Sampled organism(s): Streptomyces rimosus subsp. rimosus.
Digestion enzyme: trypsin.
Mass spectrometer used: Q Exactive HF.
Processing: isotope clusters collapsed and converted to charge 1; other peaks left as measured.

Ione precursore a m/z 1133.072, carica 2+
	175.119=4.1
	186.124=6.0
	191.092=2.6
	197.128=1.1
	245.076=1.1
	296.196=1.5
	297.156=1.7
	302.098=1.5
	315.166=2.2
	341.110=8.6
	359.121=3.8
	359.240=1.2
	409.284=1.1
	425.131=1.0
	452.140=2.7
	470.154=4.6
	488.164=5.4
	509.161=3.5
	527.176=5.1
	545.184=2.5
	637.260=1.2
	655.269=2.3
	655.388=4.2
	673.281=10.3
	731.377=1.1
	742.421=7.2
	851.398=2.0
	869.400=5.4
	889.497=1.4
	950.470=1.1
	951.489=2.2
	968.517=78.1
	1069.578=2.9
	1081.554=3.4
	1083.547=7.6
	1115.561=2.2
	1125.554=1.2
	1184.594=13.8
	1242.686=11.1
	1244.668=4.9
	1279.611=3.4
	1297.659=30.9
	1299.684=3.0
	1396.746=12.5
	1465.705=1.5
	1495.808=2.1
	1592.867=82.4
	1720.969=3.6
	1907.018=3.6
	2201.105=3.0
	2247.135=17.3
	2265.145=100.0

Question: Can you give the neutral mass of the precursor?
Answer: Neutral mass: 2264.129 Da; formula: (m/z − 1.00728) × 2.

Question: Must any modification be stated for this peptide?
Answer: The answer is no.

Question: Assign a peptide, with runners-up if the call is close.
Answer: EGGDEGKPVVLTDPESPAGAAIR [secure, 99%]

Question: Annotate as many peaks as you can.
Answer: 175.119 (y1) | 186.124 (int GK) | 197.128 (int PV) | 245.076 (int DE) | 296.196 (int PVV) | 297.156 (int PAGA) | 302.098 (int GDE) | 315.166 (int EGK) | 341.110 (b4-H2O) | 359.121 (b4) | 359.240 (y3) | 409.284 (int PVVL) | 470.154 (b5-H2O) | 488.164 (b5) | 527.176 (b6-H2O) | 545.184 (b6) | 655.269 (b7-H2O) | 655.388 (y7) | 673.281 (b7) | 742.421 (y8) | 851.398 (b9-H2O) | 869.400 (b9) | 889.497 (y18 2+) | 951.489 (y10-NH3) | 968.517 (y10) | 1081.554 (b11) | 1083.547 (y11) | 1184.594 (y12) | 1279.611 (b13-H2O) | 1396.746 (y14) | 1495.808 (y15) | 1592.867 (y16) | 1720.969 (y17) | 1907.018 (y19) | 2265.145 (parent)

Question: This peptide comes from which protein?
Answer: Iron-sulfur cluster carrier protein (ylxH, A0ABY3Z0D8), residues 338 to 360.

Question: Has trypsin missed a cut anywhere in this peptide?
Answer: It has none.

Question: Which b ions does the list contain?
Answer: b4, b5, b6, b7, b9 and b11.